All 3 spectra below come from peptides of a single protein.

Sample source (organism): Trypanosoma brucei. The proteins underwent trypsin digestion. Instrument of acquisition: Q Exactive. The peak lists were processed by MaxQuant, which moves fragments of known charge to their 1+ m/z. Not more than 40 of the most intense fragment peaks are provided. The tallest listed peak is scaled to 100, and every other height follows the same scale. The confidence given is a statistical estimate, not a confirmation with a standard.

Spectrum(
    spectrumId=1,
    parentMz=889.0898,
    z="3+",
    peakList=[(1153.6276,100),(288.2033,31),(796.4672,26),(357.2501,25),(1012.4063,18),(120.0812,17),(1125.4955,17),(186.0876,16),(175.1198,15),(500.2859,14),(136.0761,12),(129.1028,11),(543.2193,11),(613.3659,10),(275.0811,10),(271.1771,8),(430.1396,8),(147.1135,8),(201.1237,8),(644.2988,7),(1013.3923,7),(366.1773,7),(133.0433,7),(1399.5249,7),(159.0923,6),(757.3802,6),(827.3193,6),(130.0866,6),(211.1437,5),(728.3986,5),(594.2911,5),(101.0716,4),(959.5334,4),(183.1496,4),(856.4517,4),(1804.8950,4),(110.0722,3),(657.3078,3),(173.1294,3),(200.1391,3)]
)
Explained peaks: 175.1198 [y1 +R], 288.2033 [y2 +I], 500.2859 [y4 +PD], 613.3659 [y5 +L], 728.3986 [y6 +D], 856.4517 [y7 +Q], 1153.6276 [y10 +PSL], 366.1773 [b3 +DIH], 594.2911 [b5 +VE], 1012.4063 [b9], 1125.4955 [b10 +I], 271.1771 [y2-NH3], 201.1237 [a2], 183.1496 [internal IP-CO], 211.1437 [internal IP], 275.0811 [internal C[+57.0215]N], 101.0716 [imm Q], 110.0722 [imm H], 133.0433 [imm C(cam)]
Candidate: DIHVEMDGDIC[+57.0215]NIPSLQDLPDIR
Confidence in the match: 99%
Close rivals: n/a

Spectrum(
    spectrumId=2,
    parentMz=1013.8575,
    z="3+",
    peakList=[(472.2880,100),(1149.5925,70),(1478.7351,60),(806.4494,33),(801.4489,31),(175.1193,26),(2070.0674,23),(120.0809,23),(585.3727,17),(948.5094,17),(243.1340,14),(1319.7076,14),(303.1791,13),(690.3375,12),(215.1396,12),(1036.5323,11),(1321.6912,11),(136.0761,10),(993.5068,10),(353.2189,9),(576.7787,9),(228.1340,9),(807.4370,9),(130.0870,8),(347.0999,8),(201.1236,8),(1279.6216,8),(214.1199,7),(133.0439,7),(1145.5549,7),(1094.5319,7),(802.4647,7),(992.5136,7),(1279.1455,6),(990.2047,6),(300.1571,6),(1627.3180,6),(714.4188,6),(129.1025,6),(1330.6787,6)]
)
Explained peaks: 175.1193 [y1 +R], 472.2880 [y4 +PSL], 585.3727 [y5 +L], 714.4188 [y6 +E], 801.4489 [y7 +S], 948.5094 [y8 +F], 1149.5925 [y10 +NS], 1319.7076 [y12 +GL], 215.1396 [b2 +TL], 806.4494 [b7], 992.5136 [b9 +GE], 576.7787 [b10^2+ +C[+57.0215]], 690.3375 [b12^2+ +IN], 1478.7351 [b13 +V], 228.1340 [y4-NH3^2+], 201.1236 [internal SL], 214.1199 [internal VN], 243.1340 [internal IE], 300.1571 [internal IGE], 347.0999 [internal GEC[+57.0215]], 120.0809 [imm F], 133.0439 [imm C(cam)]
Candidate: TLQHVNIGEC[+57.0215]INVIEGLNSFSELPSLR
Confidence in the match: 99%
Close rivals: n/a

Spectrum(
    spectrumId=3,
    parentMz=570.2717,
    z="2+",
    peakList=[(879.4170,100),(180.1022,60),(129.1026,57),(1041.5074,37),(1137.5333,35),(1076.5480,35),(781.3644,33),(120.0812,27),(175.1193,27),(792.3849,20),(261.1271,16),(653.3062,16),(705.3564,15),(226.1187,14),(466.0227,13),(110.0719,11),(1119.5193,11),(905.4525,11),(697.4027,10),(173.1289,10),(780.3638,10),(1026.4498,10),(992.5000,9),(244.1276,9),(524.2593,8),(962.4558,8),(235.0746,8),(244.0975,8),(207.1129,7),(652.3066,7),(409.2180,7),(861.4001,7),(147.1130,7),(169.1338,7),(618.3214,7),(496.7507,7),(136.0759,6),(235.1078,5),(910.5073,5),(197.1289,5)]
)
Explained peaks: 175.1193 [y1 +R], 618.3214 [y5], 705.3564 [y6 +S], 792.3849 [y7 +S], 879.4170 [y8 +S], 1026.4498 [y9 +M[+15.9949]], 261.1271 [b2 +IM[+15.9949]], 861.4001 [y8-H2O], 962.4558 [y9-CH4SO], 197.1289 [b2-CH4SO]
Candidate: IM[+15.9949]SSSSNLER
Confidence in the match: 99%
Close rivals: n/a

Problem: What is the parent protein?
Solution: Leucine-rich repeat protein (LRRP), putative (Tb07.43M14.360, Q57V18).

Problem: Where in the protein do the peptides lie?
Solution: DIHVEMDGDICNIPSLQDLPDIR (92-114), TLQHVNIGECINVIEGLNSFSELPSLR (348-374), IMSSSSNLER (461-470).

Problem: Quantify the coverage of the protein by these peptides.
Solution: In residues: 60 of 543, or 11%.